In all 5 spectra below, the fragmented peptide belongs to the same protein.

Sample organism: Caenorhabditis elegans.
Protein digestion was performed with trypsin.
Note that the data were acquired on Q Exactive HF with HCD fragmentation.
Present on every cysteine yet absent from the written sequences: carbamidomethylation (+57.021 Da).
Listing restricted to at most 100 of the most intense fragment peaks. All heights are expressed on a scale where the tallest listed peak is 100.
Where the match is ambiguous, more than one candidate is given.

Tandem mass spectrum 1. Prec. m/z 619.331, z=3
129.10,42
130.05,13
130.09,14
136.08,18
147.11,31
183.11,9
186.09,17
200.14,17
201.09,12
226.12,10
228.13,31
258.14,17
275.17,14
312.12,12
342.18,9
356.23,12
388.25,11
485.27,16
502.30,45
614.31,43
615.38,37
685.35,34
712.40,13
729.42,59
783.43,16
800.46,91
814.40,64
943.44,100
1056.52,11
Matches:
- KQVEEAEELANLNLQK (secure, 99%)
Fragment matches: 129.10 -> y1-H2O | 130.09 -> y1-NH3 | 147.11 -> y1 | 186.09 -> int. AN | 200.14 -> int. QV-CO | 201.09 -> int. EA | 228.13 -> int. QV | 258.14 -> y2-NH3 | 275.17 -> y2 | 342.18 -> int. NLN | 356.23 -> b3 | 388.25 -> y3 | 485.27 -> b4 | 502.30 -> y4 | 614.31 -> b5 | 615.38 -> y5 | 685.35 -> b6 | 712.40 -> y6-NH3 | 729.42 -> y6 | 783.43 -> y7-NH3 | 800.46 -> y7 | 814.40 -> b7 | 943.44 -> b8 | 1056.52 -> b9

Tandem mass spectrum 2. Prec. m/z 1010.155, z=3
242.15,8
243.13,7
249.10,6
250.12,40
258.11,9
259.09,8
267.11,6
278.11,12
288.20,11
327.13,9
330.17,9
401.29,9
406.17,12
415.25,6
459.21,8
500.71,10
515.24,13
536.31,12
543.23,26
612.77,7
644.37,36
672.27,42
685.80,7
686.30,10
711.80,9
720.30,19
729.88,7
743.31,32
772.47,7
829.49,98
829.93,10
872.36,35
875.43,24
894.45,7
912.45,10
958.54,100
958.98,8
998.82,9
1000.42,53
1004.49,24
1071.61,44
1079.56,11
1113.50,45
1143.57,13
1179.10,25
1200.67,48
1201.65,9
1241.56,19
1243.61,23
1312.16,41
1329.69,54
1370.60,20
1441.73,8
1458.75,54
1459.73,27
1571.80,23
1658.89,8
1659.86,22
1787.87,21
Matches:
- NYQHEAEQLQESLEEEIEGKNEILR (secure, 99%)
Fragment matches: 242.15 -> int. QL | 243.13 -> int. LE | 249.10 -> int. HE-H2O | 250.12 -> a2 | 258.11 -> int. EQ | 259.09 -> int. EE | 267.11 -> int. HE | 278.11 -> b2 | 288.20 -> y2 | 401.29 -> y3 | 406.17 -> b3 | 415.25 -> y7^2+ | 459.21 -> int. ESLE | 500.71 -> b8^2+ | 515.24 -> a4 | 536.31 -> y9^2+ | 543.23 -> b4 | 612.77 -> b10-NH3^2+ | 644.37 -> y5 | 672.27 -> b5 | 685.80 -> b11^2+ | 686.30 -> b11^2+ M+1 | 720.30 -> b12-H2O^2+ | 729.88 -> y12^2+ | 743.31 -> b6 | 772.47 -> y6 | 829.49 -> y7 | 829.93 -> y14^2+ | 872.36 -> b7 | 894.45 -> y15^2+ | 958.54 -> y8 | 1000.42 -> b8 | 1004.49 -> prec-NH3^3+ | 1071.61 -> y9 | 1113.50 -> b9 | 1143.57 -> y19^2+ | 1179.10 -> y20^2+ | 1200.67 -> y10 | 1241.56 -> b10 | 1243.61 -> y21^2+ | 1312.16 -> y22^2+ | 1329.69 -> y11 | 1370.60 -> b11 | 1441.73 -> y12-NH3 | 1458.75 -> y12 | 1571.80 -> y13 | 1658.89 -> y14

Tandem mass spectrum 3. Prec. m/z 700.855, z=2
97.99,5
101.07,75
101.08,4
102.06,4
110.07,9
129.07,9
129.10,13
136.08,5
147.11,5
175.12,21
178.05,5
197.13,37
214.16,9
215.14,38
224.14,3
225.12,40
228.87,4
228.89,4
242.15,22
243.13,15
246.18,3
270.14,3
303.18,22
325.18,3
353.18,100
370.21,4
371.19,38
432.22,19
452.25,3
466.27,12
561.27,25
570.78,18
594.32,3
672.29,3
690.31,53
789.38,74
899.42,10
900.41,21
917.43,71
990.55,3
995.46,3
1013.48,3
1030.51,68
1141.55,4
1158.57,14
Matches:
- ELQLQVEEEQR (secure, 99%)
Fragment matches: 101.07 -> imm Q | 102.06 -> a1 | 175.12 -> y1 | 214.16 -> int. LQ-CO | 215.14 -> a2 | 225.12 -> b2-H2O | 242.15 -> int. LQ | 243.13 -> b2 | 303.18 -> y2 | 353.18 -> b3-H2O | 370.21 -> int. QLQ | 371.19 -> b3 | 432.22 -> y3 | 466.27 -> b4-H2O | 561.27 -> y4 | 570.78 -> y9-H2O^2+ | 594.32 -> b5-H2O | 672.29 -> y5-H2O | 690.31 -> y5 | 789.38 -> y6 | 899.42 -> y7-H2O | 900.41 -> y7-NH3 | 917.43 -> y7 | 1013.48 -> y8-NH3 | 1030.51 -> y8 | 1141.55 -> y9-NH3 | 1158.57 -> y9

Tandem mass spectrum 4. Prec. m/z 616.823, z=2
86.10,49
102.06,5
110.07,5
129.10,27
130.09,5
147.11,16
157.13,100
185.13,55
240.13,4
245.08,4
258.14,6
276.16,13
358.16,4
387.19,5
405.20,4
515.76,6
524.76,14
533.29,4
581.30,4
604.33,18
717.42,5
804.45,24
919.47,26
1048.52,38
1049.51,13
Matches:
- ALEDSLAKEEK (secure, 99%)
Fragment matches: 86.10 -> imm L/I | 102.06 -> imm E | 129.10 -> y1-H2O | 130.09 -> y1-NH3 | 147.11 -> y1 | 157.13 -> a2 | 185.13 -> b2 | 245.08 -> int. ED | 258.14 -> y2-H2O | 276.16 -> y2 | 358.16 -> int. LED | 387.19 -> y3-H2O | 405.20 -> y3 | 515.76 -> y9-H2O^2+ | 524.76 -> y9^2+ | 533.29 -> y4 | 581.30 -> y10^2+ | 604.33 -> y5 | 717.42 -> y6 | 804.45 -> y7 | 919.47 -> y8 | 1048.52 -> y9

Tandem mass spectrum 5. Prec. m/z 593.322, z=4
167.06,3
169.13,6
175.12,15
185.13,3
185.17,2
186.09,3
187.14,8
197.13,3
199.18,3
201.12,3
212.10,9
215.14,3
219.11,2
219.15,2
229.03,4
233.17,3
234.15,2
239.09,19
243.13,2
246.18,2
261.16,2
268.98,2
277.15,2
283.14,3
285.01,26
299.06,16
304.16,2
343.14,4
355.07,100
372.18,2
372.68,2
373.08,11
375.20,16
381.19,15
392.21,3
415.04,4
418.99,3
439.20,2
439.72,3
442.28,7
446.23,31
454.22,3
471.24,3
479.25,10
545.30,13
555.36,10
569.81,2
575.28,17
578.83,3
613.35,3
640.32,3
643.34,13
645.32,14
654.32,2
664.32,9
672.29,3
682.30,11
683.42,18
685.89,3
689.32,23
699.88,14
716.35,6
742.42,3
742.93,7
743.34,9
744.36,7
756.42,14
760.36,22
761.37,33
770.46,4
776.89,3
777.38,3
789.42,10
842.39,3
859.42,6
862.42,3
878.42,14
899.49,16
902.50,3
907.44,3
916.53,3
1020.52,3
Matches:
- RATLLQSEKEELLVANEAAER (secure, 99%)
Fragment matches: 175.12 -> y1 | 304.16 -> y2 | 375.20 -> y3 | 442.28 -> b4 | 446.23 -> y4 | 555.36 -> b5 | 569.81 -> b10-H2O^2+ | 575.28 -> y5 | 578.83 -> b10^2+ | 643.34 -> b11^2+ | 672.29 -> y6-NH3 | 683.42 -> b6 | 689.32 -> y6 | 699.88 -> b12^2+ | 743.34 -> y7-NH3 | 756.42 -> b13^2+ | 760.36 -> y7 | 770.46 -> b7 | 842.39 -> y8-NH3 | 859.42 -> y8 | 899.49 -> b8

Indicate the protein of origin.
Myosin-4 (unc-54, P02566).